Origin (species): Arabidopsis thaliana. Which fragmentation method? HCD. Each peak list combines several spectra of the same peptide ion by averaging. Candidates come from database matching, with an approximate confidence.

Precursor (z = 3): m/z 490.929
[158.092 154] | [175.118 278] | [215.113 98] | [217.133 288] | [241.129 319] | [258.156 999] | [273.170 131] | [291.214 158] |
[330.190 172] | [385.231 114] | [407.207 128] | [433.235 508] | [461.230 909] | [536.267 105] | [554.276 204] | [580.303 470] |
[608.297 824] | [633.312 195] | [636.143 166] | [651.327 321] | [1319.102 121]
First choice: (itraq4)-QGMFVIPFMTR
Match probability: 99%
Share of listed intensity explained: 81%; Bond coverage: 8 of 10; Source protein: Photosystem II CP47 reaction center protein (psbB, P56777); Residues: 58-68
Marked peaks:
258.156: y2-H2O
461.230: b3
608.297: b4
433.235: a3
580.303: a4
651.327: y5
175.118: y1
554.276: y4
633.312: y5-H2O
330.190: b2
158.092: y1-NH3
273.170: b1
407.207: y3
536.267: y4-H2O